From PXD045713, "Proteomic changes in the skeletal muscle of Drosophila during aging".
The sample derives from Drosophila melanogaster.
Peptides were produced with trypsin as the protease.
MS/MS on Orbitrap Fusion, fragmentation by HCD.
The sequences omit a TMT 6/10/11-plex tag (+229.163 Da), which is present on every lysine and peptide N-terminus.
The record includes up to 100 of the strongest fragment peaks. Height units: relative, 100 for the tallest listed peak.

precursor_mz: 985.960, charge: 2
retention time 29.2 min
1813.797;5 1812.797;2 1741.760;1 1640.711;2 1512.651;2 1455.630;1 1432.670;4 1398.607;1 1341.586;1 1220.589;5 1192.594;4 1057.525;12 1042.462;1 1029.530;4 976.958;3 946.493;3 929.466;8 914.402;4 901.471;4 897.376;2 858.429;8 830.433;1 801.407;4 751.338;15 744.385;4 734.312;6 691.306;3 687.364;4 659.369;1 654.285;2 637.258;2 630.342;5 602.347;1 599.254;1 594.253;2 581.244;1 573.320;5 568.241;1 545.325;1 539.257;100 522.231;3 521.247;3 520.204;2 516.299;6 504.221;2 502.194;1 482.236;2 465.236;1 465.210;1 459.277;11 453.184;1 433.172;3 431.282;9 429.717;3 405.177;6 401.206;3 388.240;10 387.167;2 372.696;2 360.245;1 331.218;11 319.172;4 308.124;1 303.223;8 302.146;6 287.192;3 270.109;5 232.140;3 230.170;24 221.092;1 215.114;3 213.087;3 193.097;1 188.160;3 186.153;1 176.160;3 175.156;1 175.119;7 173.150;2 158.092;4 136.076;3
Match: TGAGGGGGGGAQYPDGYSGR
Confidence: firm
Modifications: only the fixed ones; Calculated monoisotopic mass: 1969.9081 Da; Intensity explained: 86%; Bond coverage: 19 of 19; Protein match: Bomanin Bicipital 1 (BomBc1, Q9V8F5); Residues: 76-95; Residues the ladder does not order: none
Peak labels: {"imm Y": 136.076, "y1-NH3": 158.092, "y1": 175.119, "int(GY-CO)": 193.097, "int(PD)": 213.087, "y2-NH3": 215.114, "int(GY)": 221.092, "whole tag": 230.170, "y2": 232.140, "int(PDG)": 270.109, "y3-NH3": 302.146, "a1": 303.223, "int(GYS)": 308.124, "y3": 319.172, "b1": 331.218, "a2": 360.245, "b2": 388.240, "a3": 431.282, "int(YPDG)": 433.172, "b3": 459.277, "y4-NH3": 465.210, "y4": 482.236, "b4": 516.299, "int(PDGYS)": 520.204, "y5-H2O": 521.247, "y5-NH3": 522.231, "y5": 539.257, "a5": 545.325, "b5": 573.320, "a6": 602.347, "b6": 630.342, "y6-NH3": 637.258, "y6": 654.285, "a7": 659.369, "b7": 687.364, "y7-NH3": 734.312, "b8": 744.385, "y7": 751.338, "b9": 801.407, "a10": 830.433, "b10": 858.429, "y8-NH3": 897.376, "a11": 901.471, "y8": 914.402, "b11": 929.466, "precursor-H2O²⁺": 976.958, "a12": 1029.530, "y9": 1042.462, "b12": 1057.525, "a13": 1192.594, "b13": 1220.589, "y14": 1341.586, "y15": 1398.607, "b15": 1432.670, "y16": 1455.630, "y17": 1512.651, "y19": 1640.711}